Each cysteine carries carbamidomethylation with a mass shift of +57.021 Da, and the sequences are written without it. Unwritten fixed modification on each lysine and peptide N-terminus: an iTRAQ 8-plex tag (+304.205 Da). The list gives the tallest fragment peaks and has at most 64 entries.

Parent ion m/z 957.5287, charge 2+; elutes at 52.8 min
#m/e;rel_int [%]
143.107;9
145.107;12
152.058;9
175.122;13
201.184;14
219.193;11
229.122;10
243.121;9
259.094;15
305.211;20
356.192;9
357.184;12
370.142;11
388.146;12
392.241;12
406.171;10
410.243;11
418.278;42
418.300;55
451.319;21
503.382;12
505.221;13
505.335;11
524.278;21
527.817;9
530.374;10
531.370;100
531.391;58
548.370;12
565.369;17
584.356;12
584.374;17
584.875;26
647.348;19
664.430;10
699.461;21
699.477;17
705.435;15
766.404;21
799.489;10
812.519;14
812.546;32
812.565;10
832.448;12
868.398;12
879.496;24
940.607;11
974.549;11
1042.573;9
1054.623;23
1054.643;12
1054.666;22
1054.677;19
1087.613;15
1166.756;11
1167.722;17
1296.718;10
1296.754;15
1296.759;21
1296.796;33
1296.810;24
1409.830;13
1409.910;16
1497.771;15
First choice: LIPAIQNIEIVEGSGG, probability 99%
Modified residues: only the fixed ones
Molecular formula: C78[13C]7H144N21[15N]O27
Precursor mass error: -18.2 ppm
Explained intensity: 26%
Bonds covered: 9 of 15
Protein match: Bet v I/Major latex protein domain-containing protein (Ahy_B04g070188, A0A444ZFF7)
Observed mass: 1913.043 Da
Specificity: one end was not made by the enzyme
Order not shown by the fragments: P3-A4, V11-G16
Labelled peaks: 531.391 is b2; 418.300 is b1; 1296.796 is b9; 812.546 is b5; 1054.666 is b7; 699.477 is b4; 1167.722 is b8; 505.221 is y6; 388.146 is y5-H2O; 503.382 is a2; 410.243 is PAIQ internal; 940.607 is b6

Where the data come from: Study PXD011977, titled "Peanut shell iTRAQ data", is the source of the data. Species: Arachis hypogaea. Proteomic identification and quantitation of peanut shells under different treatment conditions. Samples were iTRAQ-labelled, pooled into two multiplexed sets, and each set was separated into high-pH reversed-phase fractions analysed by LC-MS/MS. Recorded for this sample: run type: fraction series; material: shell; extract: high-pH reversed-phase peptide fraction; itraq channels: mixed treatment conditions. Digestion was done with trypsin. Spectrometer: TripleTOF 5600.